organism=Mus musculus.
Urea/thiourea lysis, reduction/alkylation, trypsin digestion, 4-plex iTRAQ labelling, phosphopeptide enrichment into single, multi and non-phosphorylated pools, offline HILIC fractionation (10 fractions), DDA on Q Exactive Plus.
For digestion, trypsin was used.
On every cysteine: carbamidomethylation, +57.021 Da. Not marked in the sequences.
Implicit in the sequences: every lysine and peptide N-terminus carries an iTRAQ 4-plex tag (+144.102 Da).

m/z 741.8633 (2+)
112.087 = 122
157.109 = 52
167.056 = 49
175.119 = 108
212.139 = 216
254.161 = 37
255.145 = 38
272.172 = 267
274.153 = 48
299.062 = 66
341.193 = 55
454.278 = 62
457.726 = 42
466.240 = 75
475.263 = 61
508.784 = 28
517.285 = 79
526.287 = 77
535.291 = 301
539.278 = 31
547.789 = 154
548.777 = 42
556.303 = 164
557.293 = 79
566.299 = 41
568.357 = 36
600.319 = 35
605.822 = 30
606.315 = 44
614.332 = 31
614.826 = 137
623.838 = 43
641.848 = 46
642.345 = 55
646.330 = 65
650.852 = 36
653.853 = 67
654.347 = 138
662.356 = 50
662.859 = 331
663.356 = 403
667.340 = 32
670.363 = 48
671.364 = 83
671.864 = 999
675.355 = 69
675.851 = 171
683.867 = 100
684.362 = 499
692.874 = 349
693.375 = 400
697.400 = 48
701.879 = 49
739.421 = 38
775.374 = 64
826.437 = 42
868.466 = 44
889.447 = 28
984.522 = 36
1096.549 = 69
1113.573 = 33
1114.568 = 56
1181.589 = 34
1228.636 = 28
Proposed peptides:
  ESREERLS[Phospho]PR 0.99
Modified residues: phosphorylation on S8
Chemical formula: C54[13C]3H100N20[15N]O23P
Explained intensity: 31%
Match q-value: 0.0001
Protein: Phostensin (Ppp1r18, Q8BQ30)
Location: 139-148
Identified fragments:
112.087 = 122 = R-NH3 immonium
157.109 = 52 = y1-H2O
167.056 = 49 = ?
175.119 = 108 = y1
212.139 = 216 = ?
254.161 = 37 = y2-H2O
255.145 = 38 = y2-NH3
272.172 = 267 = y2
274.153 = 48 = b1
299.062 = 66 = ?
341.193 = 55 = y3-H3PO4
454.278 = 62 = y4-H3PO4
457.726 = 42 = b6-NH3++
466.240 = 75 = b6++
475.263 = 61 = ?
508.784 = 28 = ?
517.285 = 79 = b3
526.287 = 77 = ?
535.291 = 301 = ?
539.278 = 31 = ?
547.789 = 154 = ?
548.777 = 42 = ?
556.303 = 164 = y9-H3PO4++
557.293 = 79 = b8-H3PO4++
566.299 = 41 = ?
568.357 = 36 = ?
600.319 = 35 = ?
605.822 = 30 = b9-H3PO4++
606.315 = 44 = ?
614.332 = 31 = ?
614.826 = 137 = ?
623.838 = 43 = ?
641.848 = 46 = ?
642.345 = 55 = ?
646.330 = 65 = b4
650.852 = 36 = ?
653.853 = 67 = ?
654.347 = 138 = ?
662.356 = 50 = ?
662.859 = 331 = ?
663.356 = 403 = ?
667.340 = 32 = ?
670.363 = 48 = ?
671.364 = 83 = ?
671.864 = 999 = ?
675.355 = 69 = ?
675.851 = 171 = ?
683.867 = 100 = ?
684.362 = 499 = ?
692.874 = 349 = parent-H3PO4++
693.375 = 400 = parent-H3PO4++ 13C
697.400 = 48 = ?
701.879 = 49 = ?
739.421 = 38 = y6-H3PO4
775.374 = 64 = b5
826.437 = 42 = ?
868.466 = 44 = y7-H3PO4
889.447 = 28 = ?
984.522 = 36 = ?
1096.549 = 69 = ?
1113.573 = 33 = b8-H3PO4
1114.568 = 56 = ?
1181.589 = 34 = ?
1228.636 = 28 = ?